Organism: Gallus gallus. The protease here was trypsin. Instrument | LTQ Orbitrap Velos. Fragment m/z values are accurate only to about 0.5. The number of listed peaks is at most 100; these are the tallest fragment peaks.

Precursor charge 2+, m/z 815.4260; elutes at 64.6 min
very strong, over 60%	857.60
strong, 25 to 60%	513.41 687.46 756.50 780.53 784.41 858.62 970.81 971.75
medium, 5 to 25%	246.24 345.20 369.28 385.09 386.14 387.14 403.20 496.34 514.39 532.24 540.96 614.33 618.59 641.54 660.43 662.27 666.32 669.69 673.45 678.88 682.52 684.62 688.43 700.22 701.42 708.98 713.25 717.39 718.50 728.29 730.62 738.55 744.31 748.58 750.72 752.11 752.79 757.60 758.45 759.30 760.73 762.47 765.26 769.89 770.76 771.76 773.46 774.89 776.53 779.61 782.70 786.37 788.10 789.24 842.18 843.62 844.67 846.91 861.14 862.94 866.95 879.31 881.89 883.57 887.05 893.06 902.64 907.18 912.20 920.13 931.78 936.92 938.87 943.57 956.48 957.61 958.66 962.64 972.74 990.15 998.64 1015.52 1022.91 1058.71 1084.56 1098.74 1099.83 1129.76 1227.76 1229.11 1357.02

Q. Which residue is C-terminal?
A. Arginine, R.

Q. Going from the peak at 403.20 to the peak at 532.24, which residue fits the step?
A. A gap of 129.04 fits glutamate (E), residue mass 129.04.

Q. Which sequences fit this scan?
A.
* C(cam)LEEQLGLC(pam)PLKR, probability 0.90

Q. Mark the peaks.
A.
513.41: y(4)
687.46: y(5)
857.60: y(7)
970.81: y(8)
1098.74: y(9)
1227.76: y(10)
614.33: y(10)++
678.88: y(11)++
403.20: b(3)
532.24: b(4)
660.43: b(5)
773.46: b(6)
943.57: b(8)
496.34: y(4)-NH3
246.24: a(2)
514.39: y(4) iso1
688.43: y(5) iso1
858.62: y(7) iso1
971.75: y(8) iso1
1099.83: y(9) iso1